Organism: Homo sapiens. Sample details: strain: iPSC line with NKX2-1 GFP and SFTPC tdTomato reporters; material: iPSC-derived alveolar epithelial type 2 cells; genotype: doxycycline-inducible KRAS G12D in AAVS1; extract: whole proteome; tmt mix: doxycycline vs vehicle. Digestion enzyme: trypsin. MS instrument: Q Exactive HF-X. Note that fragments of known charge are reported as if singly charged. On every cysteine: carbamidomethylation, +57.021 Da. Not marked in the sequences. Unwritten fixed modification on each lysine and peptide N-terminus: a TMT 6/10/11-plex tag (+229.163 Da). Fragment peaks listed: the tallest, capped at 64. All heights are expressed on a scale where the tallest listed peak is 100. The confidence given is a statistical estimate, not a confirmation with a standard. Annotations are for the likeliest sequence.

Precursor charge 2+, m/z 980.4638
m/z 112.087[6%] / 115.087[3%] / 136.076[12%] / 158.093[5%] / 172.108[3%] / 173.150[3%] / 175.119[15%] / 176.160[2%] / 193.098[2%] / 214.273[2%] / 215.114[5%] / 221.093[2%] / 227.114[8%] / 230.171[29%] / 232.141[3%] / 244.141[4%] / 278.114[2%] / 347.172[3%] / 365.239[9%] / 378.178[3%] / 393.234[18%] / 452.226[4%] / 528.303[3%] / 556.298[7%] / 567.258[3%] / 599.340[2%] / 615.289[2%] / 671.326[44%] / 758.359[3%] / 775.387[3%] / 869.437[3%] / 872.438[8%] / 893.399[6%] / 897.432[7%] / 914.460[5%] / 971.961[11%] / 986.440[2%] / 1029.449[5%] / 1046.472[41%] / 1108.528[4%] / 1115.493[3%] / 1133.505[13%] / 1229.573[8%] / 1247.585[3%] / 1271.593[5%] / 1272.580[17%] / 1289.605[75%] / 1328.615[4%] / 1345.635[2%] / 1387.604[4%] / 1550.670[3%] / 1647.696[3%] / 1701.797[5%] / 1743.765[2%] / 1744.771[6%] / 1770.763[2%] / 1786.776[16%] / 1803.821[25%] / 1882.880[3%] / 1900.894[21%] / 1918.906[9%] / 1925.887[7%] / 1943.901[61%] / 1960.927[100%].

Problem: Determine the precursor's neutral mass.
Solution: 1958.913 Da = 2 × (m/z − 1.00728).

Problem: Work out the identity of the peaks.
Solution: y1 +R 175.119; y2 +G 232.141; y4 +GY 452.226; y5 +Y 615.289; y10 1046.472; y12 +SR 1289.605; b1 +Y 393.234; b2 +Y 556.298; b3 +D 671.326; b4 +S 758.359; b5 +R 914.460; b10 1345.635; y1-NH3 158.093; y2-NH3 215.114; y3-NH3 378.178; y10-NH3 1029.449; y12-NH3 1272.580; y13-NH3 1387.604; y14-NH3 1550.670; b5-NH3 897.432; b8-NH3 1108.528; b9-NH3 1271.593; b10-NH3 1328.615; a1 365.239; a2 528.303; internal GY-CO 193.098; internal GY 221.093; internal SR 244.141; internal GGY 278.114; imm(R-NH3) 112.087; imm(Y) 136.076; intact tag 230.171

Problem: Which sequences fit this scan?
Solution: {"YYDSRPGGYGYGYGR": "secure"}

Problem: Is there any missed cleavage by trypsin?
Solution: Zero.